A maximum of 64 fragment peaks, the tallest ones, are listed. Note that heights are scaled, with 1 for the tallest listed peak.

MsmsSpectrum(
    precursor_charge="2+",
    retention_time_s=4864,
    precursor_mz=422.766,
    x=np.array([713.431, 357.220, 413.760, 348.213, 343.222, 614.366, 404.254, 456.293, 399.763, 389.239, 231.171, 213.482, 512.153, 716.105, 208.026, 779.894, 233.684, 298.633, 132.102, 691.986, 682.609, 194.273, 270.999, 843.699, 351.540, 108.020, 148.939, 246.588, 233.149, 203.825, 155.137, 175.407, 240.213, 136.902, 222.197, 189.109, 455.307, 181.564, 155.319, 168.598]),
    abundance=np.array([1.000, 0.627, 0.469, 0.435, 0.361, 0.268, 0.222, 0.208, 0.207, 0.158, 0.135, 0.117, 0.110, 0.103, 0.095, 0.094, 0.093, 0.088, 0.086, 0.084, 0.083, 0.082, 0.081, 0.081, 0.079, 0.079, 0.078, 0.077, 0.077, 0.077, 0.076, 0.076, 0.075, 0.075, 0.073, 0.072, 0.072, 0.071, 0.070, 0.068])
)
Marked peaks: 132.102 y1 +L | 231.171 y2 +V | 389.239 y4 +GT | 357.220 b3 +SRL | 456.293 b4 +V | 614.366 b6 +GT | 713.431 b7 +V | 348.213 b7-H2O++ | 413.760 prec-H2O++
ID: SRLVGTVL
Posterior probability: 90%
Modifications: none
Bonds covered: 4 of 7
Source protein: E3 ubiquitin-protein ligase UBR4 (UBR4, Q5T4S7)
Position in protein: 4260-4267
Residues whose order the peaks leave open: S1-L3, G5-T6

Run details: organism=Homo sapiens. Which protease was used? None; the peptides were measured undigested. Fragmentation method: CID.